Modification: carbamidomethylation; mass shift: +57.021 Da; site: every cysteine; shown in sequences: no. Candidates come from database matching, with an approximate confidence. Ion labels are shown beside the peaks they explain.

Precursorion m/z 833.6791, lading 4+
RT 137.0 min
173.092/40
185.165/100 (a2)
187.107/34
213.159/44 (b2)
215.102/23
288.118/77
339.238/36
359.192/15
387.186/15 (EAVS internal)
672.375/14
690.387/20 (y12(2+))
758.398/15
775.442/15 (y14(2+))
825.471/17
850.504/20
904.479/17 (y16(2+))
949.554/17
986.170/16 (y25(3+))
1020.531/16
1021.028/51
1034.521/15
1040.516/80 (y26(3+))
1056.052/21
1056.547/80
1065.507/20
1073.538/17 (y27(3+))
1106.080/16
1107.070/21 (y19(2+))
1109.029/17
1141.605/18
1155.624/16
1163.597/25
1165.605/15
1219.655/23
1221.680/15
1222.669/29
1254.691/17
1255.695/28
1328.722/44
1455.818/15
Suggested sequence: IVYDEEELKEYLEEAVSVSHERPVLIDK (high, 90%)
PTMs: none
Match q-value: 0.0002
From protein: Carbamoyl phosphate synthase large chain, C-terminal section (carB2, O67233)
Residues: 170-197
Species: Aquifex aeolicus
Measured neutral mass: 3330.687 Da

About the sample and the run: Origin (species): Aquifex aeolicus. Sample details: strain: VF5; material: cells; medium: SME mineral medium with thiosulfate under H2/CO2; time: late exponential phase; extract: total protein extract (5% SDS), S-Trap digestion. Enzyme: trypsin. Spectra from Q Exactive, fragmentation method HCD.